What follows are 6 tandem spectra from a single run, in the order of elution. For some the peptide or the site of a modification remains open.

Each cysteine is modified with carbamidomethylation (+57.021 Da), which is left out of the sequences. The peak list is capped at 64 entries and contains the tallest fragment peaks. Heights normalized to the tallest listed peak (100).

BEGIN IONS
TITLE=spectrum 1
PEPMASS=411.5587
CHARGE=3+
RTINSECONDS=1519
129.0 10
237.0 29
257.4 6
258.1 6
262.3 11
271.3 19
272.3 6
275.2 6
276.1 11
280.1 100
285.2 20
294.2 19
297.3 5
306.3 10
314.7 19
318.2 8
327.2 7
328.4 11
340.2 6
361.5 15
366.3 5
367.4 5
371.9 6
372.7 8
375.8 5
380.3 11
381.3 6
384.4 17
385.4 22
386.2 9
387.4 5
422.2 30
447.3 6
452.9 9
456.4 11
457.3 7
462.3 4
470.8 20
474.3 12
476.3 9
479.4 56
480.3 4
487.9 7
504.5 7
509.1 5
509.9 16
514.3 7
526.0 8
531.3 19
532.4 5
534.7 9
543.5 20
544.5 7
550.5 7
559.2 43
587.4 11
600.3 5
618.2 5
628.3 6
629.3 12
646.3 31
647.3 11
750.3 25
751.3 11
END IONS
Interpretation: FKPTLS(+27.99)QQQK
Probability correct: 90%
Mass error: -1.5 ppm; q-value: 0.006
Annotated peaks:
| m/z | ion |
|---|---|
| 275.2 | y2+ |
| 531.3 | y4+ |
| 646.3 | y5+ |
| 380.3 | y6++ |
| 479.4 | y8++ |
| 543.5 | y9++ |
| 276.1 | b2+ |
| 474.3 | b4+ |
| 587.4 | b5+ |
| 294.2 | b5++ |
| 129.0 | y1-H2O+ |
| 514.3 | y4-NH3+ |
| 285.2 | b5-H2O++ |
| 532.4 | y4+ isotope |
| 647.3 | y5+ isotope |

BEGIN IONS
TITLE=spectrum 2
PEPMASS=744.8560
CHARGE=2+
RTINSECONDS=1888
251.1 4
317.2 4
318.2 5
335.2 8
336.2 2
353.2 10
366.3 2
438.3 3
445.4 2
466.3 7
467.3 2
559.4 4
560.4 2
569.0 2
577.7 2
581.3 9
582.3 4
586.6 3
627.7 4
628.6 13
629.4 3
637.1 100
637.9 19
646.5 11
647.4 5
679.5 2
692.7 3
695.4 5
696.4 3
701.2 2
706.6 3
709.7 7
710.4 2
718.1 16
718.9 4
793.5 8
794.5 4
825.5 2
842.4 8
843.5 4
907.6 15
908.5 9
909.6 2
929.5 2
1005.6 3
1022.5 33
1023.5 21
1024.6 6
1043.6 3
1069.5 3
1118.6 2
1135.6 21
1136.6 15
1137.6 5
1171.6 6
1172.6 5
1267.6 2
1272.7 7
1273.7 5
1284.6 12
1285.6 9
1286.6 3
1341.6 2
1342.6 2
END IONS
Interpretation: SQHLDNFSNQ(+0.98)IGK
Probability correct: 50%
Lower-ranked matches: SQHLDNFSN(+0.98)QIGK (confidence 35%); SQHLDN(+0.98)FSNQIGK (confidence 10%)
Annotated peaks for the leading candidate:
| m/z | ion |
|---|---|
| 317.2 | y3+ |
| 560.4 | y5+ |
| 908.5 | y8+ |
| 1023.5 | y9+ |
| 1136.6 | y10+ |
| 637.1 | y11++ |
| 353.2 | b3+ |
| 466.3 | b4+ |
| 581.3 | b5+ |
| 695.4 | b6+ |
| 842.4 | b7+ |
| 929.5 | b8+ |
| 1043.6 | b9+ |
| 1172.6 | b10+ |
| 1285.6 | b11+ |
| 1005.6 | y9-H2O+ |
| 1118.6 | y10-H2O+ |
| 628.6 | y11-H2O++ |
| 335.2 | b3-H2O+ |
| 1267.6 | b11-H2O+ |
| 438.3 | a4+ |
| 467.3 | b4+ isotope |
| 582.3 | b5+ isotope |
| 843.5 | b7+ isotope |
| 909.6 | y8+ isotope |
| 1024.6 | y9+ isotope |
| 1137.6 | y10+ isotope |
| 1286.6 | b11+ isotope |

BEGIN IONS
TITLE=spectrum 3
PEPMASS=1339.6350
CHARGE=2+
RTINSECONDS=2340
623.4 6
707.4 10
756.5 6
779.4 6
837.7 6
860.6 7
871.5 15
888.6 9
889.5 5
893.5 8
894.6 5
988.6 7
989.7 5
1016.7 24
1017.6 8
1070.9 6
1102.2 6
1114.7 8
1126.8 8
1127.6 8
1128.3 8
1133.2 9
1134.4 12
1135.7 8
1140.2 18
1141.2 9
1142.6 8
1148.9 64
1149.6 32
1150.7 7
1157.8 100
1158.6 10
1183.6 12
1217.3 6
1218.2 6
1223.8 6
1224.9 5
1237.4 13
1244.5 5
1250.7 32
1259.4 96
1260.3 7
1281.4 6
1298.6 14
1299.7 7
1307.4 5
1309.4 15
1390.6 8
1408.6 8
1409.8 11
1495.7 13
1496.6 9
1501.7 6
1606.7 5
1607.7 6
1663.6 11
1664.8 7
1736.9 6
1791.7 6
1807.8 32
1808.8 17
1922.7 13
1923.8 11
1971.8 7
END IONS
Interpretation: VQWKVDN(+0.98)ALQSGNSQESVTEQDSK
Probability correct: 85%
Lower-ranked matches: something else (confidence 15%)
Mass error: +3.3 ppm; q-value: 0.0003
Annotated peaks:
| m/z | ion |
|---|---|
| 707.4 | y6+ |
| 893.5 | y8+ |
| 1237.4 | y11+ |
| 1408.6 | y13+ |
| 1495.7 | y14+ |
| 1736.9 | y16+ |
| 1807.8 | y17+ |
| 1922.7 | y18+ |
| 1133.2 | y21++ |
| 756.5 | b6+ |
| 871.5 | b7+ |
| 1183.6 | b10+ |
| 1971.8 | b18+ |
| 1390.6 | y13-H2O+ |
| 1606.7 | y15-NH3+ |
| 623.4 | b5-H2O+ |
| 894.6 | y8+ isotope |
| 1496.6 | y14+ isotope |
| 1607.7 | y15-NH3+ isotope |
| 1808.8 | y17+ isotope |
| 1923.8 | y18+ isotope |

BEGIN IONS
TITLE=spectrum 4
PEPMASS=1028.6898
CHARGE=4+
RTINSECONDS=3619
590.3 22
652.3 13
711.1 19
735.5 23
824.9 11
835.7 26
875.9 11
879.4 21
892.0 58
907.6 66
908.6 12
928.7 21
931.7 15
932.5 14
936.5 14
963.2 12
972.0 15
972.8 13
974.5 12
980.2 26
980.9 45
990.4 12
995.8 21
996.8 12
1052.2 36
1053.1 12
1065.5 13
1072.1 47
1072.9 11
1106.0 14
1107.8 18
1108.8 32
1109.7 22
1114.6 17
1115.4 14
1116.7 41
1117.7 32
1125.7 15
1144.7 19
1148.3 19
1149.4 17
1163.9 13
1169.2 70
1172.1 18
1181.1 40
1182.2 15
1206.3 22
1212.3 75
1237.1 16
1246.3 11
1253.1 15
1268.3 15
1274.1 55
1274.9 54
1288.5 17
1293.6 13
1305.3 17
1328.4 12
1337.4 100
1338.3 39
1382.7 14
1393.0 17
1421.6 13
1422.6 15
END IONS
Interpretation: QYWEYQFQHQPSQEECEGSSLSAVFEHFAMM(+15.99)QR via the M+1 peak
Probability correct: 45%
Lower-ranked matches: Q(+0.98)YWEYQFQHQPSQEECEGSSLSAVFEHFAMM(+15.99)QR (confidence 10%); QYWEYQFQ(+0.98)HQPSQEECEGSSLSAVFEHFAMM(+15.99)QR (confidence 10%); QYWEYQ(+0.98)FQHQPSQEECEGSSLSAVFEHFAMM(+15.99)QR (confidence 10%); something else (confidence 25%)
Annotated peaks for the leading candidate:
| m/z | ion |
|---|---|
| 652.3 | y5+ |
| 936.5 | y7+ |
| 1065.5 | y8+ |
| 1212.3 | y9+ |
| 1382.7 | y11+ |
| 735.5 | y12++ |
| 907.6 | y16++ |
| 972.0 | y17++ |
| 1052.2 | y18++ |
| 1116.7 | y19++ |
| 1181.1 | y20++ |
| 1288.5 | y22++ |
| 1337.4 | y23++ |
| 892.0 | y23+++ |
| 1072.1 | y27+++ |
| 1274.1 | y31+++ |
| 875.9 | b13++ |
| 590.3 | b4-NH3+ |
| 1421.6 | b10-NH3+ |
| 1169.2 | y29+++ or b18-H2O++ |
| 1293.6 | b9-NH3+ or y10-H2O+ |

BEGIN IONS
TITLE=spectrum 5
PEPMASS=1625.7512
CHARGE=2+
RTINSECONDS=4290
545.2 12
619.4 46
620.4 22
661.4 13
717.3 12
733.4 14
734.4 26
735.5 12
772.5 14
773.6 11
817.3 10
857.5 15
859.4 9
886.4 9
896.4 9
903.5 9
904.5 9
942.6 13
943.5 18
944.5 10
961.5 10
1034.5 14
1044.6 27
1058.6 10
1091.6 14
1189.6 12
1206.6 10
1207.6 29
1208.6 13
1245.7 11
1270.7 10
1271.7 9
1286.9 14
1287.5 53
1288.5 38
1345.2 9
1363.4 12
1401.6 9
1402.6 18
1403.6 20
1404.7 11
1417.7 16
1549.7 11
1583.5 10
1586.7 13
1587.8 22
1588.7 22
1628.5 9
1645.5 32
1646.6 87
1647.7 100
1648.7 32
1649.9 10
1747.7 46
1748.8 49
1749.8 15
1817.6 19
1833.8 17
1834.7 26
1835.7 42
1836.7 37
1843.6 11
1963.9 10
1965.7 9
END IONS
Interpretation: TAGYGINILGMDPLSTPFDNEFYN(+0.98)GLCNR
Probability correct: 80%
Lower-ranked matches: TAGYGINILGMDPLSTPFDNEFYNGLCN(+0.98)R (confidence 5%); something else (confidence 15%)
Annotated peaks for the leading candidate:
| m/z | ion |
|---|---|
| 619.4 | y5+ |
| 734.4 | y6+ |
| 1044.6 | y8+ |
| 1287.5 | y10+ |
| 1402.6 | y11+ |
| 1549.7 | y12+ |
| 1646.6 | y13+ |
| 1747.7 | y14+ |
| 1834.7 | y15+ |
| 903.5 | b9+ |
| 1091.6 | b11+ |
| 1206.6 | b12+ |
| 1963.9 | b19+ |
| 717.3 | y6-NH3+ |
| 772.5 | b8-H2O+ |
| 942.6 | b10-H2O+ |
| 943.5 | b10-NH3+ |
| 1189.6 | b12-NH3+ |
| 1587.8 | b16-NH3+ |
| 545.2 | b6-H2O+ or y4-NH3+ |
| 620.4 | y5+ isotope |
| 735.5 | y6+ isotope |
| 944.5 | b10-NH3+ isotope |
| 1288.5 | y10+ isotope |
| 1403.6 | y11+ isotope |
| 1588.7 | b16-NH3+ isotope |
| 1647.7 | y13+ isotope |
| 1748.8 | y14+ isotope |

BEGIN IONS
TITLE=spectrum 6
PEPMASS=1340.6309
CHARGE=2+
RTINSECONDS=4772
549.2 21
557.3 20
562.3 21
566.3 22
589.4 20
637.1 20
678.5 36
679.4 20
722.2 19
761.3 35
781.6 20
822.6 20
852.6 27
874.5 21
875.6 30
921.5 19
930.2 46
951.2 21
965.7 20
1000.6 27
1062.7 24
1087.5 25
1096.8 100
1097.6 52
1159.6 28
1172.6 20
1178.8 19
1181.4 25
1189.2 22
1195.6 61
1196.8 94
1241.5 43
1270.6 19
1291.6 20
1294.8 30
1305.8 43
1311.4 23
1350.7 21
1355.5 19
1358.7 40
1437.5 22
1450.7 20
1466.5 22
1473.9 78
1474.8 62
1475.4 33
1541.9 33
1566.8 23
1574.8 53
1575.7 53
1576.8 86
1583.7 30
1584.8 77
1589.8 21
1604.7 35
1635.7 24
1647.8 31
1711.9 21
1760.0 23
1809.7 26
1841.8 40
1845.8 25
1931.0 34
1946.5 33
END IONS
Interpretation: YYGGGYGSTQATFMVFQALAQYQK via the M+1 peak
Probability correct: 65%
Lower-ranked matches: YYGGGYGSTQATFMVFQ(+0.98)ALAQYQK (confidence 15%); something else (confidence 20%)
Annotated peaks for the leading candidate:
| m/z | ion |
|---|---|
| 566.3 | y4+ |
| 1096.8 | y9+ |
| 1195.6 | y10+ |
| 1473.9 | y12+ |
| 1574.8 | y13+ |
| 1583.7 | b15+ |
| 549.2 | y4-NH3+ |
| 1087.5 | b11-H2O+ |
| 1466.5 | b14-H2O+ |
| 1566.8 | b15-NH3+ |
| 1097.6 | y9+ isotope |
| 1474.8 | y12+ isotope |
| 1575.7 | y13+ isotope |

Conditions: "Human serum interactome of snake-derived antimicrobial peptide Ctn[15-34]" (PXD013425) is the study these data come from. Taxonomy: Homo sapiens. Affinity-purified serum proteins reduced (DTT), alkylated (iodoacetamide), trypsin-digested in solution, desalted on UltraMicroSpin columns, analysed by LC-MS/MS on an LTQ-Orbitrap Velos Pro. Digested with trypsin. The instrument was LTQ Orbitrap Velos, and the fragmentation method was CID. Fragments were measured at unit resolution, so match them within 0.5 m/z.